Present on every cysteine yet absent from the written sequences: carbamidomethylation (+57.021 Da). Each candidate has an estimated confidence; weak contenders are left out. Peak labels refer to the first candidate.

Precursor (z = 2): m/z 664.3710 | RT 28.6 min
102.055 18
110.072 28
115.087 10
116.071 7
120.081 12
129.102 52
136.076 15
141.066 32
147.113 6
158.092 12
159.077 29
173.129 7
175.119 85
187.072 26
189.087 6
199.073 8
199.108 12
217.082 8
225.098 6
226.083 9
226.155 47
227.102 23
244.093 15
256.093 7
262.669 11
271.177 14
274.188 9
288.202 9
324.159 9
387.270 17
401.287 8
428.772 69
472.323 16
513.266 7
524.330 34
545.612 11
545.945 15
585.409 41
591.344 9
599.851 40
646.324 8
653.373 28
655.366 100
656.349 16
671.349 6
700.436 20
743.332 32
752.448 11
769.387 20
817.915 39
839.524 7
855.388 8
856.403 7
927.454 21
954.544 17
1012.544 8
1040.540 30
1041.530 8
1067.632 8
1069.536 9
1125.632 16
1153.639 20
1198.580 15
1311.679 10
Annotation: 655.366 (precursor-H2O++) | 175.119 (y1) | 428.772 (y7++) | 585.409 (y5) | 599.851 (y10++) | 743.332 (b6) | 1040.540 (b9) | 927.454 (b8) | 700.436 (y6) | 102.055 (a1) | 954.544 (y8-NH3) | 472.323 (y4) | 244.093 (b2) | 271.177 (y2-NH3) | 158.092 (y1-NH3) | 226.083 (b2-H2O) | 288.202 (y2) | 401.287 (y3) | 1012.544 (a9)
ID: ENLDRDIALLR 0.99
PTMs: none
Calculated mass: 1326.7256 Da
Explained intensity: 45%
Bond coverage: 9 of 10
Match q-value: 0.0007
Residues whose order the peaks leave open: L3-D4

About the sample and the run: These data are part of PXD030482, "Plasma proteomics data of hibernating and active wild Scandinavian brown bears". The material is from Ursus arctos arctos. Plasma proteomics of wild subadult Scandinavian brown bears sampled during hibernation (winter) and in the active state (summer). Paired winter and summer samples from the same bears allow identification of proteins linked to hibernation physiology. Recorded for this sample: material: blood plasma (EDTA); extract: 50K MWCO filter permeate. Enzymatic digestion was performed using trypsin. Spectra were acquired by HCD fragmentation; the instrument was Q Exactive HF.